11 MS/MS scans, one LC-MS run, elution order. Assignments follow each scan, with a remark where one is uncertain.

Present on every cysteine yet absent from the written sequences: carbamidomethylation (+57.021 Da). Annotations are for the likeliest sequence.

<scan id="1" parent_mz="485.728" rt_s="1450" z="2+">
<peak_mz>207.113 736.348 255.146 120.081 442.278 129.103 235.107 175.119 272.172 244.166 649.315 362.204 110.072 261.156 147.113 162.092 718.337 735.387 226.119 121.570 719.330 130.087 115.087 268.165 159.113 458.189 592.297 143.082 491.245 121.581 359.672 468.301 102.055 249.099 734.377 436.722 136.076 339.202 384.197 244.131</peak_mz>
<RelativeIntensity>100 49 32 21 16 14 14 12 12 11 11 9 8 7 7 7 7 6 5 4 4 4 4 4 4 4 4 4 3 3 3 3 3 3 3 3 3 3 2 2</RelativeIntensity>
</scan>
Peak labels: 207.11 -> a(2); 736.35 -> y(7); 120.08 -> imm F; 129.10 -> y(1)-H2O; 235.11 -> b(2); 649.32 -> y(6); 362.20 -> y(3); 261.16 -> y(2); 147.11 -> y(1); 718.34 -> y(7)-H2O; 130.09 -> y(1)-NH3; 592.30 -> y(5); 491.25 -> y(4); 359.67 -> y(7)-H2O^2+; 102.06 -> imm E; 244.13 -> y(2)-NH3
Suggested sequence: SFSGTETNK
Assignment confidence: 0.99

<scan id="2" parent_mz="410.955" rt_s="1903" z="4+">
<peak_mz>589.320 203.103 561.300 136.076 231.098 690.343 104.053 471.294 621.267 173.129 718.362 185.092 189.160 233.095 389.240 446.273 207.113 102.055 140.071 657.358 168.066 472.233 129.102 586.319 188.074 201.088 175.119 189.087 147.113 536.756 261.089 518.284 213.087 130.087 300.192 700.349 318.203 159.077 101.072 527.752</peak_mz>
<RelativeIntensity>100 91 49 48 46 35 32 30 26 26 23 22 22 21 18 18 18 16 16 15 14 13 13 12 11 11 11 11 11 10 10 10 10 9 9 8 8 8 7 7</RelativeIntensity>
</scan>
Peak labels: 102.06 -> a(1); 472.23 -> y(8)^2+; 175.12 -> y(1); 536.76 -> y(9)^2+; 527.75 -> y(9)-H2O^2+
Suggested sequence: ERPSVESSEDRPPR
Assignment confidence: 0.60
Next best: other (confidence 0.40)

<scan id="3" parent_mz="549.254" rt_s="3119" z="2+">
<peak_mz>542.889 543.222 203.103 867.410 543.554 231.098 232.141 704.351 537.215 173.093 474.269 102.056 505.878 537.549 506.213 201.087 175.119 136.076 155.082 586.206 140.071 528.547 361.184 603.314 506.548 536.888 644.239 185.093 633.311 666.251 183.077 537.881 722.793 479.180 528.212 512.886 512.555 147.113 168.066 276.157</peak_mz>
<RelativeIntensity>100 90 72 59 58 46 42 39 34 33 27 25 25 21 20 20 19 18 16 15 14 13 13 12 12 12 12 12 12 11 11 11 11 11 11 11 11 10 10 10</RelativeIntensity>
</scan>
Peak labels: 203.10 -> a(2); 867.41 -> y(7); 231.10 -> b(2); 704.35 -> y(6); 102.06 -> imm E; 136.08 -> imm Y; 633.31 -> y(5); 479.18 -> internal EYAD; 147.11 -> y(1); 276.16 -> y(2)
Suggested sequence: TEYADEIEK
Assignment confidence: 0.99

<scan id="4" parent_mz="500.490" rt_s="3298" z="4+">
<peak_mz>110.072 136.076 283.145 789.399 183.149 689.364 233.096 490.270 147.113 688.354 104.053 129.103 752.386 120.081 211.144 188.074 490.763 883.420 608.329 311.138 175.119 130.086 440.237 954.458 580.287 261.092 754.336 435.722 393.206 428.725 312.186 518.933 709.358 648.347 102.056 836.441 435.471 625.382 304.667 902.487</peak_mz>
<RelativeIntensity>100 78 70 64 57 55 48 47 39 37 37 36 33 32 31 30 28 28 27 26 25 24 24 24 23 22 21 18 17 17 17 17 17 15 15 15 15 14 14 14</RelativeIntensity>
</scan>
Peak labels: 110.07 -> imm H; 233.10 -> a(2); 104.05 -> imm M; 752.39 -> y(7); 883.42 -> y(8); 608.33 -> y(5); 175.12 -> y(1); 440.24 -> y(3); 954.46 -> y(9); 580.29 -> y(17)^3+; 261.09 -> b(2); 435.72 -> y(17)^4+ isotope; 518.93 -> y(15)^3+; 709.36 -> y(14)^2+; 102.06 -> imm E; 435.47 -> y(17)^4+; 304.67 -> y(5)^2+
Suggested sequence: MEPSHAAALHAMGSPAQHR
Assignment confidence: 0.99

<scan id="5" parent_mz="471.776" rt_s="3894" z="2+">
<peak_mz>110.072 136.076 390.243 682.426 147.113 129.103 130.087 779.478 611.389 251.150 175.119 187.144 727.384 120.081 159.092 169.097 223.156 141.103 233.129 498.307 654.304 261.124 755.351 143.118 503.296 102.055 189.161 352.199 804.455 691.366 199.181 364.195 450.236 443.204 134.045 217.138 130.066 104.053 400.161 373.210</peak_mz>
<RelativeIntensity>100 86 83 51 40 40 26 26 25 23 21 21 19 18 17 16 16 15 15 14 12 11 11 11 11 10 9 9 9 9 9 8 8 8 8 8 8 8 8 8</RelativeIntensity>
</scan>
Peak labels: 110.07 -> imm H; 136.08 -> imm Y; 390.24 -> y(7)^2+; 682.43 -> y(6); 147.11 -> y(1); 129.10 -> y(1)-H2O; 130.09 -> y(1)-NH3; 779.48 -> y(7); 611.39 -> y(5); 251.15 -> internal HL; 169.10 -> internal PA; 223.16 -> internal HL-CO; 141.10 -> internal PA-CO; 233.13 -> a(2); 498.31 -> y(4); 261.12 -> b(2); 352.20 -> internal ITH
Suggested sequence: YPAITHLK
Assignment confidence: 0.99

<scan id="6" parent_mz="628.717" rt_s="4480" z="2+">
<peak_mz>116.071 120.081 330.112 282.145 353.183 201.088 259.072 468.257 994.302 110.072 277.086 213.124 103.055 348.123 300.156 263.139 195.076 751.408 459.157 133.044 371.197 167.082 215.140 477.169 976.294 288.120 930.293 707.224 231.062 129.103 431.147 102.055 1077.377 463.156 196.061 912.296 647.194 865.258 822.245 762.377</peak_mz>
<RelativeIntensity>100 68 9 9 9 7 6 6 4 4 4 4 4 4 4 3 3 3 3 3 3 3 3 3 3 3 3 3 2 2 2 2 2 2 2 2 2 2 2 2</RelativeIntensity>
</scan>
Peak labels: 116.07 -> y(1); 120.08 -> imm F; 330.11 -> b(3)-H2O; 201.09 -> internal AE; 259.07 -> b(2)-H2O; 994.30 -> b(9); 277.09 -> b(2); 348.12 -> b(3); 263.14 -> y(2); 459.16 -> b(4)-H2O; 477.17 -> b(4); 976.29 -> b(9)-H2O; 930.29 -> b(9)-CH4SO; 707.22 -> b(6); 231.06 -> internal DD; 102.06 -> a(1); 822.25 -> b(7)
Suggested sequence: EM[+15.9949]AEDDDDGFP
Assignment confidence: 0.99

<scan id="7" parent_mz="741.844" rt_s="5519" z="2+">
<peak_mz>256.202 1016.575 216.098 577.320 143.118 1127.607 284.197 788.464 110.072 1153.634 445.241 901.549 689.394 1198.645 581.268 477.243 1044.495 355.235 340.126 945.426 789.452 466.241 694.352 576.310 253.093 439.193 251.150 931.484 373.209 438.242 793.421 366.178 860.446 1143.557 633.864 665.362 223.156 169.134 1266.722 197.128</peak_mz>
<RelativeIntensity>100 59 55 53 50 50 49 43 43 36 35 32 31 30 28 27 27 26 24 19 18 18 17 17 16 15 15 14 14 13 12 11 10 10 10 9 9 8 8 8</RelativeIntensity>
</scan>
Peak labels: 110.07 -> imm H; 1044.50 -> y(9); 340.13 -> b(3); 945.43 -> y(8); 439.19 -> b(4); 1143.56 -> y(10)
Suggested sequence: SDHVVFSCFAGTR
Assignment confidence: 0.90

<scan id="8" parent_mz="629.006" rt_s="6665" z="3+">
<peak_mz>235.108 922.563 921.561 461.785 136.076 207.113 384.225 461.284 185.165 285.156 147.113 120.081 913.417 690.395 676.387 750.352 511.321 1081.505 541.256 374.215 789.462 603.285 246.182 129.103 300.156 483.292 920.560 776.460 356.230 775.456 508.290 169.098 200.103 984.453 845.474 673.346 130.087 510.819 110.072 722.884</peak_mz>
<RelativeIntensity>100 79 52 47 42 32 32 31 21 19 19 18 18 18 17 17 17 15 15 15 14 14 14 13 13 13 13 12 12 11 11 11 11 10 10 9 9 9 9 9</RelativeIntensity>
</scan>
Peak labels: 200.10 -> b(2); 673.35 -> y(11)^2+; 110.07 -> imm H; 722.88 -> y(12)^2+
Suggested sequence: AQQIVLDNLHLNDHVR
Assignment confidence: 0.60
Next best: other (confidence 0.40)

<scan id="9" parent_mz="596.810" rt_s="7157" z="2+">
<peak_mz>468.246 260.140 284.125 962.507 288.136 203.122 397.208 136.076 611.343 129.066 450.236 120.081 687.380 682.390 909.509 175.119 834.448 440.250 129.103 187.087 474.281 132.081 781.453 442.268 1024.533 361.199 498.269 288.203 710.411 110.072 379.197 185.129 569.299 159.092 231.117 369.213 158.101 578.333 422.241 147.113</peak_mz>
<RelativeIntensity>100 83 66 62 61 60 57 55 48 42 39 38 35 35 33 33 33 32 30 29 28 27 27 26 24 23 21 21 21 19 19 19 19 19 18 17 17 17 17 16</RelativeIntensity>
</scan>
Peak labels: 260.14 -> a(3); 962.51 -> y(10); 288.14 -> b(3); 203.12 -> a(2); 120.08 -> imm F; 687.38 -> y(7); 175.12 -> y(1); 834.45 -> y(8); 231.12 -> b(2)
Suggested sequence: MVGAFGGVELGR
Assignment confidence: 0.90

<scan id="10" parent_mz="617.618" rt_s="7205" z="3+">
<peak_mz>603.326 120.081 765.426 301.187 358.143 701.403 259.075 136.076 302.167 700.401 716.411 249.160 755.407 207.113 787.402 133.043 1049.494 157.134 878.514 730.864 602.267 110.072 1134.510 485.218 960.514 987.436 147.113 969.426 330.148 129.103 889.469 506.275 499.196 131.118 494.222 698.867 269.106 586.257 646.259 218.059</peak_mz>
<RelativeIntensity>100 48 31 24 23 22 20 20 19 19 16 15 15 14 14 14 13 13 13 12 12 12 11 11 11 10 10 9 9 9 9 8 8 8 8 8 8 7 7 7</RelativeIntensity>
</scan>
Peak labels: 120.08 -> imm F; 133.04 -> imm C(cam); 110.07 -> imm H; 147.11 -> y(1); 129.10 -> y(1)-H2O; 499.20 -> b(4); 269.11 -> b(2); 646.26 -> b(5)
Suggested sequence: HMTEFTDCNLNELVK
Assignment confidence: 0.90
Another precursor seems to contribute: KEEGSAPSNSFIPSFPR, charge 3, m/z 617.31; its peaks: 506.28 -> y(4); 603.33 -> y(5); 716.41 -> y(6); 987.44 -> b(10); 1134.51 -> b(11)

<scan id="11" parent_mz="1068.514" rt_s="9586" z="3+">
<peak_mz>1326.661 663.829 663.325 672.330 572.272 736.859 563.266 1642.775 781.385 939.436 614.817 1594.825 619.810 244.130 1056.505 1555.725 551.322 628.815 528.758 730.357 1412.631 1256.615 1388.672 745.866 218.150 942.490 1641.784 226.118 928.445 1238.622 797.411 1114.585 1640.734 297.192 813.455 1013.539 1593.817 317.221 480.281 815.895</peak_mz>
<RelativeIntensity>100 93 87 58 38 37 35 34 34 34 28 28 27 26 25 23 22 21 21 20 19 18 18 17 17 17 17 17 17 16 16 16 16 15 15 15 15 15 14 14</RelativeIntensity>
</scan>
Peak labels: 1326.66 -> y(12); 663.83 -> y(12)^2+; 663.33 -> b(12)-H2O^2+; 672.33 -> b(12)^2+; 572.27 -> b(10)^2+; 736.86 -> b(13)-H2O^2+; 563.27 -> b(10)-H2O^2+; 1642.78 -> y(16); 781.39 -> b(14)^2+; 939.44 -> b(18)^2+; 619.81 -> b(11)-H2O^2+; 1056.51 -> b(9); 1555.73 -> y(15); 551.32 -> y(5); 628.82 -> b(11)^2+; 528.76 -> b(9)^2+; 1256.62 -> b(11); 745.87 -> b(13)^2+; 218.15 -> y(2); 942.49 -> y(8); 928.45 -> b(8); 1238.62 -> b(11)-H2O; 797.41 -> b(7); 1114.59 -> y(10); 813.46 -> y(7); 1013.54 -> y(9); 317.22 -> y(3); 480.28 -> y(4); 815.90 -> b(15)-H2O^2+
Suggested sequence: [-17.0265]-QIIANHHMQSISFASGGDPDTAEYVAYVAK
Assignment confidence: 0.99

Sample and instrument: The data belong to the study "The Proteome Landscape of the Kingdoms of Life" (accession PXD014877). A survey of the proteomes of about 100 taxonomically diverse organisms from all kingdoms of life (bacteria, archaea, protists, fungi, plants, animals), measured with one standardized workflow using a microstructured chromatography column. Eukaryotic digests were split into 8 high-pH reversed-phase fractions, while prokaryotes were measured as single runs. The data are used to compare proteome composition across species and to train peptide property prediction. The sample: organism: Gallus gallus; fraction: high-pH fraction 7. The proteins had been digested by trypsin. The fragmentation method was HCD, and the measurements were made on Q Exactive.